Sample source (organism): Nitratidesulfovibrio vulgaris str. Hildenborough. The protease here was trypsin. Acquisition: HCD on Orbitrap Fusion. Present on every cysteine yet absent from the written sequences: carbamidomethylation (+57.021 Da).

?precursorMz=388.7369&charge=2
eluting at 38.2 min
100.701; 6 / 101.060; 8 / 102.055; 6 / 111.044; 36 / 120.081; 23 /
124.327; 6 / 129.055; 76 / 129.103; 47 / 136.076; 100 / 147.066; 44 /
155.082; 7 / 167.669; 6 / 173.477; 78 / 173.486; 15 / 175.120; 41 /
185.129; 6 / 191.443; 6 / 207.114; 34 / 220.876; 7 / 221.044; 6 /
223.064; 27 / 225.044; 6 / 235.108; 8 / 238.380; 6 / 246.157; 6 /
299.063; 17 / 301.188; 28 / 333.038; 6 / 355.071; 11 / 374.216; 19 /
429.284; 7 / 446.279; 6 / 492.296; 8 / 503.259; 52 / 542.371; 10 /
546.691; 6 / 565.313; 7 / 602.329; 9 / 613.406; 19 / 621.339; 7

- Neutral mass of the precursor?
  Result 775.459 Da; calc: (m/z − 1.00728) × 2.

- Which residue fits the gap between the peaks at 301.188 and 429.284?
  Observed difference: 128.096. Matching residue: lysine (K). Residue mass: 128.095.

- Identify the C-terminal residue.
  That is lysine (K).

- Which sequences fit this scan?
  {"YAIKGPK": 0.99}

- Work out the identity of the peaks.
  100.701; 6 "unassigned" / 101.060; 8 "unassigned" / 102.055; 6 "unassigned" / 111.044; 36 "unassigned" / 120.081; 23 "unassigned" /
124.327; 6 "unassigned" / 129.055; 76 "unassigned" / 129.103; 47 "y1-H2O" / 136.076; 100 "immonium Y" / 147.066; 44 "unassigned" /
155.082; 7 "unassigned" / 167.669; 6 "unassigned" / 173.477; 78 "unassigned" / 173.486; 15 "unassigned" / 175.120; 41 "unassigned" /
185.129; 6 "unassigned" / 191.443; 6 "unassigned" / 207.114; 34 "a2" / 220.876; 7 "unassigned" / 221.044; 6 "unassigned" /
223.064; 27 "unassigned" / 225.044; 6 "unassigned" / 235.108; 8 "b2" / 238.380; 6 "unassigned" / 246.157; 6 "unassigned" /
299.063; 17 "unassigned" / 301.188; 28 "y3" / 333.038; 6 "unassigned" / 355.071; 11 "unassigned" / 374.216; 19 "unassigned" /
429.284; 7 "y4" / 446.279; 6 "unassigned" / 492.296; 8 "unassigned" / 503.259; 52 "unassigned" / 542.371; 10 "y5" /
546.691; 6 "unassigned" / 565.313; 7 "unassigned" / 602.329; 9 "unassigned" / 613.406; 19 "y6" / 621.339; 7 "unassigned"